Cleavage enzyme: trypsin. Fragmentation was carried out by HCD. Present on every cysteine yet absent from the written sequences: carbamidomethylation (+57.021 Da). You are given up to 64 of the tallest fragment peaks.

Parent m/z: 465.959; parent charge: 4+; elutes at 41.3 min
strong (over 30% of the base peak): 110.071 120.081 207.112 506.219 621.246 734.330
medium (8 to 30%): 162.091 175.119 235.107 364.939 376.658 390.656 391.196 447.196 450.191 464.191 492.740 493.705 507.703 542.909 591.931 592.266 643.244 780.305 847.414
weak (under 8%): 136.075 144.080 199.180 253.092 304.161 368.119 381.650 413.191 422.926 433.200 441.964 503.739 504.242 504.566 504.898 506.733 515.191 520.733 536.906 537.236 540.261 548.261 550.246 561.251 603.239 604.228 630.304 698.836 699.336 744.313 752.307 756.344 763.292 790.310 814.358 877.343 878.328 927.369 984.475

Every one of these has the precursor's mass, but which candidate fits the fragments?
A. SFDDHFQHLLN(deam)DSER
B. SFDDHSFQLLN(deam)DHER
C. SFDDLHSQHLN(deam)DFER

The answer is A. Counting the matched b and y ions gives 18 for A, 9 for B and 8 for C.

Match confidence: high, 99%
Explained peaks:
ion	m/z
immonium H	110.071
immonium F	120.081
y1	175.119
a2	207.112
b2	235.107
internal-DH	253.092
y2	304.161
internal-DDH	368.119
y3	391.196
internal-HFQ	413.191
y8(2+)	492.740
y12(3+)	504.566
y12(3+) isotope	504.898
y4	506.219
b8(2+)	507.703
internal-FDDH	515.191
y13(3+)	542.909
y9-17(2+)	548.261
y14(3+)	591.931
y14(3+) isotope	592.266
y5-18	603.239
y5	621.246
y10(2+)	630.304
y11(2+)	698.836
y11(2+) isotope	699.336
y6	734.330
y12(2+)	756.344
y7	847.414
b7	877.343
y8	984.475